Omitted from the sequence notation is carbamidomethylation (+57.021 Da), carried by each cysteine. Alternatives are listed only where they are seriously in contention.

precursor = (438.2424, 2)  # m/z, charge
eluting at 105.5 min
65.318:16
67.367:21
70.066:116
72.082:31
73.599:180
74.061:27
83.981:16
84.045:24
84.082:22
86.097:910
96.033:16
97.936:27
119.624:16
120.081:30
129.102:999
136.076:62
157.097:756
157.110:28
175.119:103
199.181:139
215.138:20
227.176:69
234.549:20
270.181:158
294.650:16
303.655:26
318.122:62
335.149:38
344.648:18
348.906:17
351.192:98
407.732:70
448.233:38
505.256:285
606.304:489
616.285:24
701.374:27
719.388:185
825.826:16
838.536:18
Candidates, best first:
1) (carb)-ILTGICR (good, 85%)
Mods: carbamylation on the N-terminus
Error: +0.9 ppm
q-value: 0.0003
Order taken from the database: none
Annotation: 74.061 is imm(T) | 86.097 is imm(L/I) | 129.102 is a1 | 157.097 is b1 | 157.110 is y1-H2O | 175.119 is y1 | 215.138 is LT internal | 270.181 is b2 | 294.650 is y5-H2O^2+ | 303.655 is y5^2+ | 318.122 is y2-NH3 | 335.149 is y2 | 351.192 is y6-H2O^2+ | 448.233 is y3 | 505.256 is y4 | 606.304 is y5 | 701.374 is b6 | 719.388 is y6

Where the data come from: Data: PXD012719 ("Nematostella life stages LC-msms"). The specimen is from Nematostella vectensis. Enzyme: trypsin. Run on Q Exactive, fragmented with HCD.